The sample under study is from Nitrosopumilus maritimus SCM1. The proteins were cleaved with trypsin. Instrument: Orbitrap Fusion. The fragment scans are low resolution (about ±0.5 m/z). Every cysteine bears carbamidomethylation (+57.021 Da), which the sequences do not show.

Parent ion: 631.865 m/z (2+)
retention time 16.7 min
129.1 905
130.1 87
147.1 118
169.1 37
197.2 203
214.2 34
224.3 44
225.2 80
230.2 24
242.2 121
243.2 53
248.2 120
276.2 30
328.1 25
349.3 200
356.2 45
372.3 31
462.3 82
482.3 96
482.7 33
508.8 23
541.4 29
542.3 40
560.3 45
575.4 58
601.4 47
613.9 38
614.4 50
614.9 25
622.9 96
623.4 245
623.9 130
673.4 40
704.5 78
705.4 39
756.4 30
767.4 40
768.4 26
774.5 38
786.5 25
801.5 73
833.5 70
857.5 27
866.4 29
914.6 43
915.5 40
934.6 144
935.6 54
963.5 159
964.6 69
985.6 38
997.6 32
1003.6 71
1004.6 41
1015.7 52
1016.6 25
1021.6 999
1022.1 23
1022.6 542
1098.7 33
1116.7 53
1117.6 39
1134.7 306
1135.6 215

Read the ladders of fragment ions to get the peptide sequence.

Precursor: m/z 631.865; charge: 2+; neutral mass: 1261.715 Da.

y fragments, read from the C-terminus, starting with one water and one proton (19.018):
y1 147.1: +128.1 = K/Q
y2 248.2: +101.1 = T
y3 349.3: +101.1 = T
y4 462.3: +113.0 = L/I
y5 575.4: +113.1 = L/I
y6 704.5: +129.1 = E
y7 833.5: +129.0 = E
y8 934.6: +101.1 = T
y9 1021.6: +87.0 = S
y10 1134.7: +113.1 = L/I
The gap from the last y ion to the whole peptide (MH+) is 128.0, which corresponds to K/Q

From a start of one proton (1.007), the b ions read from the N-terminal end:
b2 242.2: +241.2 = possibly K/Q + L/I (order not shown)
b ion 801.5: +559.3 = residues left unassigned
b ion 914.6: +113.1 = L/I
b ion 1015.7: +101.1 = T
From the final b ion to the full peptide (MH+, water subtracted): 229.0 = possibly D + N, or K/Q + T (order not shown)

So the match is KISTEELLTTK, and its mass works out to 1261.713 Da. The mass differences alone cannot distinguish L from I or K from Q.

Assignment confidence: 99%
Labelled peaks: y9 (1021.6), y1-H2O (129.1), y10 (1134.7), y10 isotope (1135.6), y3 (349.3), y8 (934.6), b2 (242.2), y2 (248.2), y1 (147.1), prec-H2O++ (622.9), y4 (462.3), b2-NH3 (225.2), y6 (704.5), b7 (801.5), y9-H2O (1003.6), y7 (833.5), y5 (575.4), y8 isotope (935.6), b9 (1015.7), b2-H2O (224.3), b8 (914.6), b5-NH3 (542.3), y6 isotope (705.4), a2 (214.2), b10-H2O (1098.7), b9-H2O (997.6), b5-H2O (541.4), b9 isotope (1016.6), y2-H2O (230.2)